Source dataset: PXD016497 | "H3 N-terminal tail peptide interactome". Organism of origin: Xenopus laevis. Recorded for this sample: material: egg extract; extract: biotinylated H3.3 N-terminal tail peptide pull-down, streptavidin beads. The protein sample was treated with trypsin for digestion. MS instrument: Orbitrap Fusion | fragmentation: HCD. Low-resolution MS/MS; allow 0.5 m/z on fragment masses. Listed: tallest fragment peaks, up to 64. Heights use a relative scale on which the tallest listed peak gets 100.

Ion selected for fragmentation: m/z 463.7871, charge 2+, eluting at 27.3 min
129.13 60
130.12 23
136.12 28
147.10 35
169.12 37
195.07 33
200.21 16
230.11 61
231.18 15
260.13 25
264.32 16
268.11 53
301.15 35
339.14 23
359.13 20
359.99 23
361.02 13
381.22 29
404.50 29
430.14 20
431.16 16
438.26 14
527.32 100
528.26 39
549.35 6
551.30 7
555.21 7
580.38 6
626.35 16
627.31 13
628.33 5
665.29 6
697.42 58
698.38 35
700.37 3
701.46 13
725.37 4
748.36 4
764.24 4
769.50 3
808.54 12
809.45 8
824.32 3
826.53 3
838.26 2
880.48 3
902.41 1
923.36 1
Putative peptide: TQAVPAVLK
Reliability: 99%
Modified residues: none; Calculated monoisotopic mass: 925.5597 Da; Cleavages seen: 7 of 8; Precursor neutral mass: 925.560 Da
Peak identities:
129.13 60 y_1-H2O
130.12 23 ?
136.12 28 ?
147.10 35 y_1
169.12 37 ?
195.07 33 ?
200.21 16 ?
230.11 61 b_2
231.18 15 ?
260.13 25 y_2
264.32 16 y_5 2+
268.11 53 ?
301.15 35 b_3
339.14 23 ?
359.13 20 y_3
359.99 23 ?
361.02 13 ?
381.22 29 ?
404.50 29 ?
430.14 20 y_4
431.16 16 ?
438.26 14 ?
527.32 100 y_5
528.26 39 y_5 isotope
549.35 6 ?
551.30 7 b_6-NH3
555.21 7 ?
580.38 6 ?
626.35 16 y_6
627.31 13 ?
628.33 5 ?
665.29 6 ?
697.42 58 y_7
698.38 35 y_7 isotope
700.37 3 ?
701.46 13 ?
725.37 4 ?
748.36 4 ?
764.24 4 ?
769.50 3 ?
808.54 12 y_8-NH3
809.45 8 y_8-NH3 isotope
824.32 3 ?
826.53 3 ?
838.26 2 ?
880.48 3 ?
902.41 1 ?
923.36 1 ?